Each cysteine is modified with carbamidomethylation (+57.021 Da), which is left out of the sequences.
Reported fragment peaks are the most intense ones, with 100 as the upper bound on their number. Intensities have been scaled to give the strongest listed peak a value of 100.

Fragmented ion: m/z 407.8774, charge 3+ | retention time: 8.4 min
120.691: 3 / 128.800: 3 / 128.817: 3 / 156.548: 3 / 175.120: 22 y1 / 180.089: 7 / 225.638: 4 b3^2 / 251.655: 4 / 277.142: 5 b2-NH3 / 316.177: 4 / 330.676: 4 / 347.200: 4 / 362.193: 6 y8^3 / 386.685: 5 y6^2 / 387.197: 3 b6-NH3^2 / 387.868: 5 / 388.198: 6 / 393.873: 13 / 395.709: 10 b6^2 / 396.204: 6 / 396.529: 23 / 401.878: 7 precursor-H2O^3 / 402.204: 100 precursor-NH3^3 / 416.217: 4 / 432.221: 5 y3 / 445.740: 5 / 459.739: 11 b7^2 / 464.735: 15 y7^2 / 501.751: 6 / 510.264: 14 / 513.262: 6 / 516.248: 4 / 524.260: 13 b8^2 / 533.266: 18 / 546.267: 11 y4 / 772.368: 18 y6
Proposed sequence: HRRPENQER
Confidence: near certain, 99%
Close rivals: none close
Modifications: none | Formula: C48H80N22O16 | Precursor error: -1.5 ppm | Backbone bonds with an ion: 7 of 8 | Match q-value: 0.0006 | Organism: Trichoplusia ni | Stretches of unproven order: P4-E5

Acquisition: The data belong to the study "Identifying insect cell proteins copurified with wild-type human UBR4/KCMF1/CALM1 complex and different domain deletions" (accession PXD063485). The sample originates from Trichoplusia ni. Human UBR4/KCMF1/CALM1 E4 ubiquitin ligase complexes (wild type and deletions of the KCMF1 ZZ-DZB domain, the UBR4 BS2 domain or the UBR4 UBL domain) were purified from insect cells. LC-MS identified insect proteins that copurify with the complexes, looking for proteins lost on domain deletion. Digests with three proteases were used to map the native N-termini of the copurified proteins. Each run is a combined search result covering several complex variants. Sample details: strain: High Five cells; material: purified recombinant human UBR4/KCMF1/CALM1 complex with copurified insect proteins; extract: HisTrap affinity and size-exclusion purification. Digestion: trypsin. Instrument: Orbitrap Exploris 480 (fragmentation by HCD).